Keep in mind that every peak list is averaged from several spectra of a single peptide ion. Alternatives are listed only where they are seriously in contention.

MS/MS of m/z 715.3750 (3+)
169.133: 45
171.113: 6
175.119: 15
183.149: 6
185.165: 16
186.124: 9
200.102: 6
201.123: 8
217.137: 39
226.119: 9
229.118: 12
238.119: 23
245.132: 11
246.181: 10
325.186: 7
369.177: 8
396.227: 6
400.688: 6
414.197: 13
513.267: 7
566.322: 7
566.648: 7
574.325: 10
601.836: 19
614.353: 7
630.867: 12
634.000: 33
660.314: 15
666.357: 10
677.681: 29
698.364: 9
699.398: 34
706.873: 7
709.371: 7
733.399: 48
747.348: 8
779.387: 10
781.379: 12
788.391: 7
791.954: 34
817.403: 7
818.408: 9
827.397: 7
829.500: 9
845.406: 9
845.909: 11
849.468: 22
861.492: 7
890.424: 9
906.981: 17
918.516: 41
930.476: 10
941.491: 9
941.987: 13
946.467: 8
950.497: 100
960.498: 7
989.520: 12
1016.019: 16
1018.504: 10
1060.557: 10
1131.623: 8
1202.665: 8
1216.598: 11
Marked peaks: y1 at 175.119, y6 at 779.387, y9^2 at 574.325, y10^2 at 630.867, y11^2 at 699.398, y13^2 at 791.954, y14^2 at 849.468, y15^2 at 906.981, y16^2 at 950.497, y16^3 at 634.000, y17^2 at 1016.019, y17^3 at 677.681, b2 at 245.132, y16-18^2 at 941.491, y16-17^2 at 941.987, a2 at 217.137, prec-18^3 at 709.371
Top hit: LMSDDGKHIVIRPLAYC[Carbamidomethyl]R (99%)
Mods: carbamidomethylation on C17
Molecular formula: C93H154N28O26S2
Calculated mass: 2143.1030 Da
Cleavages seen: 10 of 17
Protein: tRNA-cytidine(32) 2-sulfurtransferase (ttcA, P76055)
Protein positions: 175-192
Species: Escherichia coli
Order not shown by the fragments: G6-K7, V10-R12, P13-C17

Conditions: The sample analysed here came from Escherichia coli. The fragmentation method was HCD.